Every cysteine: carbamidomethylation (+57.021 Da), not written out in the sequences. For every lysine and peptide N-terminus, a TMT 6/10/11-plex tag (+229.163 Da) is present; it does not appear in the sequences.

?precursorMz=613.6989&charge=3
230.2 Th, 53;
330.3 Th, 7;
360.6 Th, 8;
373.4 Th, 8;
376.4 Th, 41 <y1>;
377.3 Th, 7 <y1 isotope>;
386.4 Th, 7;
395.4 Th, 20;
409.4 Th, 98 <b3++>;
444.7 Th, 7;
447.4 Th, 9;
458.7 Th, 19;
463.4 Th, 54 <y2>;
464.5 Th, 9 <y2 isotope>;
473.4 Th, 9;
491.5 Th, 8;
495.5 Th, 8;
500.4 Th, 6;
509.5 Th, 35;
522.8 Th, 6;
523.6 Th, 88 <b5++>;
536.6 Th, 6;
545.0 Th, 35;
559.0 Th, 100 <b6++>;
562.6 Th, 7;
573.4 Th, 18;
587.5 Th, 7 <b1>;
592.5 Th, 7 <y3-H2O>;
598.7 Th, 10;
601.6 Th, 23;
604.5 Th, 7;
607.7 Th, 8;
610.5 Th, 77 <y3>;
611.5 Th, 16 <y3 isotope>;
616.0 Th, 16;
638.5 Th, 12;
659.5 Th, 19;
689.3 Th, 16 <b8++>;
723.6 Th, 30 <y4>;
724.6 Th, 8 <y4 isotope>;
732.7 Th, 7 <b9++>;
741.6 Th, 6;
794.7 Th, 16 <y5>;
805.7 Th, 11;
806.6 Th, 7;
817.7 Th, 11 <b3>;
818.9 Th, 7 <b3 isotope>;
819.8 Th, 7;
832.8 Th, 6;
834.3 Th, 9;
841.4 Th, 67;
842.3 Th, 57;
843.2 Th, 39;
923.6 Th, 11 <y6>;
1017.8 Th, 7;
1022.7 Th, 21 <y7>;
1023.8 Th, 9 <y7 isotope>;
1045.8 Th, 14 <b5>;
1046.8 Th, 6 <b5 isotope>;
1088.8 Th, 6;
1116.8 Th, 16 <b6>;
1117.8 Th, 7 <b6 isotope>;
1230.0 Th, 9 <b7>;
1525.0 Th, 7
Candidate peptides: {"KS(+27.99)DVEAIFSK": 0.90}
Modifications: formylation on S2; Chemical formula: C75[13C]12H142N15[15N]3O24; Monoisotopic mass: 1838.0758 Da; Mass error: -0.5 ppm; Cleavages seen: 8 of 9; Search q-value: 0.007; Residues whose order the peaks leave open: S2-D3

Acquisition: The sample is from Homo sapiens. The peptides result from digestion with trypsin. Run on Orbitrap Fusion, fragmented with HCD. Fragment m/z values are accurate only to about 0.5.